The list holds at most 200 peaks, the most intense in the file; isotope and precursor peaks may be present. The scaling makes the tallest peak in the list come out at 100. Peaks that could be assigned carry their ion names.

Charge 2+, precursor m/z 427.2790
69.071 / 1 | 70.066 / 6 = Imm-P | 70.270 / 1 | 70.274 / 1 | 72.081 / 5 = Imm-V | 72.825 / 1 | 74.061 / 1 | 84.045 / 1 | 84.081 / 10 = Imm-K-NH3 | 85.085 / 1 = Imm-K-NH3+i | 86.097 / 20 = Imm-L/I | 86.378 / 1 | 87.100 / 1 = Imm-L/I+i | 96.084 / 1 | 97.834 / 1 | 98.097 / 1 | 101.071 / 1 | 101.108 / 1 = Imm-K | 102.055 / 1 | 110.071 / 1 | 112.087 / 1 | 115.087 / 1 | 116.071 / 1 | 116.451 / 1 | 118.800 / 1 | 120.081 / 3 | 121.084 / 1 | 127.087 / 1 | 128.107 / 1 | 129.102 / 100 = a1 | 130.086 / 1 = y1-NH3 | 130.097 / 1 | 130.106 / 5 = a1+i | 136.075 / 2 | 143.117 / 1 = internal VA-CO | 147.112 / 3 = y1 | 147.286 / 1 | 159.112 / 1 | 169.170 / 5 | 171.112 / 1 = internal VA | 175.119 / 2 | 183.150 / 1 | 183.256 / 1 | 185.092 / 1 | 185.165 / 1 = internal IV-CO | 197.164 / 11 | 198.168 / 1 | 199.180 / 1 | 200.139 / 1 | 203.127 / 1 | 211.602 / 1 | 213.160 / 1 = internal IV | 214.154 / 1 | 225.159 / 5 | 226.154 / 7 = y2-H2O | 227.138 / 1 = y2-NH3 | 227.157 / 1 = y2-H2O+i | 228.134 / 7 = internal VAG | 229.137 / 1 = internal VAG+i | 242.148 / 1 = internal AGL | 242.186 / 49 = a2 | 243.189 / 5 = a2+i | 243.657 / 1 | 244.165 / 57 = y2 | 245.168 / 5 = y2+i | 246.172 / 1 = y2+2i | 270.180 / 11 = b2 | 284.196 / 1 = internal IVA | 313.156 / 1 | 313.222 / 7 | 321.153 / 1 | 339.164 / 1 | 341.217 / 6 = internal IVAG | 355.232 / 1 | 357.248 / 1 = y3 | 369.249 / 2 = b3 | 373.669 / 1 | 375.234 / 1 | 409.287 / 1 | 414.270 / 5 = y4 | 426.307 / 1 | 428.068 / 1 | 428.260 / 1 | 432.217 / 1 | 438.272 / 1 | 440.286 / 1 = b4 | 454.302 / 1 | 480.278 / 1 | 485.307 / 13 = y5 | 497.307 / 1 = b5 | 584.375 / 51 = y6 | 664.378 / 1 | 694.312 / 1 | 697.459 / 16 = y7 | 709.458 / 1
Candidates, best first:
1. [Carbamidomethyl]-VIVAGLPK - 90%
Elemental formula: C40H72N10O10
Error: +0.2 ppm
Matched intensity: 87%
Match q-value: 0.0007
Protein match: Arginine deiminase (arcA, P13981)
Location: 265-272

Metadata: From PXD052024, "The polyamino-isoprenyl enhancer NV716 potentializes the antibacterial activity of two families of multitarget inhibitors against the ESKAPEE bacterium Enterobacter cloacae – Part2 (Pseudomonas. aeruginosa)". Sample species: Pseudomonas aeruginosa BWHPSA046. Target proteins of the cyclophostin/cyclipostin analog inhibitor probe CyC32yne were captured from a total lysate of Pseudomonas aeruginosa PAO1 by click-chemistry activity-based protein profiling. Probe-treated lysate was compared with a DMSO control lysate by label-free proteomics. Sample details: strain: PAO1; material: total cell lysate; extract: streptavidin enrichment of desthiobiotin-clicked proteins. Proteolytic enzyme: trypsin. Spectrometer: Q Exactive Plus. Multiply charged fragments may be listed at their singly charged m/z, since the data were charge-deconvoluted.